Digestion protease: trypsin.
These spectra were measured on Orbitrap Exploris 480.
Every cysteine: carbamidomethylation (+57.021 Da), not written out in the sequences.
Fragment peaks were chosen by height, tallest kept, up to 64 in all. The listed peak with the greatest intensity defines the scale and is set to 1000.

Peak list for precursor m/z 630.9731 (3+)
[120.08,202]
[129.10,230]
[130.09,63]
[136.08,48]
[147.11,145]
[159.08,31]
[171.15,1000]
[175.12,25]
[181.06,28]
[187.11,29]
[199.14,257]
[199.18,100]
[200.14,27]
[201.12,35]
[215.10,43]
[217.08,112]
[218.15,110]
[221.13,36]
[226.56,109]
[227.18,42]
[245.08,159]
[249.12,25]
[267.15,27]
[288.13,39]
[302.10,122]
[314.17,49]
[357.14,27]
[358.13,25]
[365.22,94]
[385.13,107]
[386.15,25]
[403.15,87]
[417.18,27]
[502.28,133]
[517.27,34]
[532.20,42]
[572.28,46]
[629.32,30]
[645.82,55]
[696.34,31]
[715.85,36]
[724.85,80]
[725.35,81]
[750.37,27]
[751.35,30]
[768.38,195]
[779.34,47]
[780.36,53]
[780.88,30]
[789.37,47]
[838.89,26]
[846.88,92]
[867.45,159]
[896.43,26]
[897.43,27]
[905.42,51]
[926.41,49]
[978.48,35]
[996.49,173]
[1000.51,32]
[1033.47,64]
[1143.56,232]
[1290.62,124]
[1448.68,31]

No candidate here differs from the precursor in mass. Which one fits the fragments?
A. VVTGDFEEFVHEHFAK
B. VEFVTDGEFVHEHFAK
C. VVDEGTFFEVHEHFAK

Best fit: C

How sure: 99%
Ions assigned:
- imm F, 120.08
- y1-H2O, 129.10
- y1-NH3, 130.09
- y1, 147.11
- int GT, 159.08
- a2, 171.15
- int VD-CO, 187.11
- b2, 199.14
- y2-NH3, 201.12
- int VD, 215.10
- int DE-CO, 217.08
- y2, 218.15
- int TF-CO, 221.13
- int DE, 245.08
- int TF, 249.12
- int DEG, 302.10
- b3, 314.17
- y3, 365.22
- int DEGT, 403.15
- y4, 502.28
- y9^2, 572.28
- y10^2, 645.82
- y11^2, 696.34
- y12-H2O^2, 715.85
- y12^2, 724.85
- y12^2 isotope, 725.35
- y6-H2O, 750.37
- y6-NH3, 751.35
- y6, 768.38
- y13-H2O^2, 780.36
- y13^2, 789.37
- y14^2, 846.88
- y7, 867.45
- y15^2, 896.43
- y8-H2O, 978.48
- y8, 996.49
- y9, 1143.56
- y10, 1290.62
- y12, 1448.68